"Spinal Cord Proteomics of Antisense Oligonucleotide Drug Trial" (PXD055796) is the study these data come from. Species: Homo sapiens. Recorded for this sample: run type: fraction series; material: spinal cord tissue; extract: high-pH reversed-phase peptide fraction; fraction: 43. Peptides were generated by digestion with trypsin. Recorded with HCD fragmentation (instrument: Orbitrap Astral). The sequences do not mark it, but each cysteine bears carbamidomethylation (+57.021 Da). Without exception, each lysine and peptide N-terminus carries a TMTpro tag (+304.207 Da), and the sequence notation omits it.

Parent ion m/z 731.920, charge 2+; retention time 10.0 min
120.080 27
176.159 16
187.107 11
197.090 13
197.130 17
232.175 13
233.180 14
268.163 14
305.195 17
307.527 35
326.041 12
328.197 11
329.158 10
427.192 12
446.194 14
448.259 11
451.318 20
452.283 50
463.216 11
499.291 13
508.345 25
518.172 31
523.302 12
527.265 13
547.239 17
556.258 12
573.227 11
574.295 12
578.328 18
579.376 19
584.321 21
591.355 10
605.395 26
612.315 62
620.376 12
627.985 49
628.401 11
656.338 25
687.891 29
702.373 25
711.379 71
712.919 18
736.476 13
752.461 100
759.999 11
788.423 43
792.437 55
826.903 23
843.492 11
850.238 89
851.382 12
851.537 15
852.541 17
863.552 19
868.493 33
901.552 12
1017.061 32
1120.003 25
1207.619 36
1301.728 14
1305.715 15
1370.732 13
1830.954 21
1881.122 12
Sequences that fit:
1. FCVPGFK | 80%
Fragment ions:
ion	m/z
y1 +K	451.318
y4 +PGF	752.461
y5 +V	851.537
b1 +F	452.283
b2 +C	612.315
b3 +V	711.379
a2	584.321
imm(F)	120.080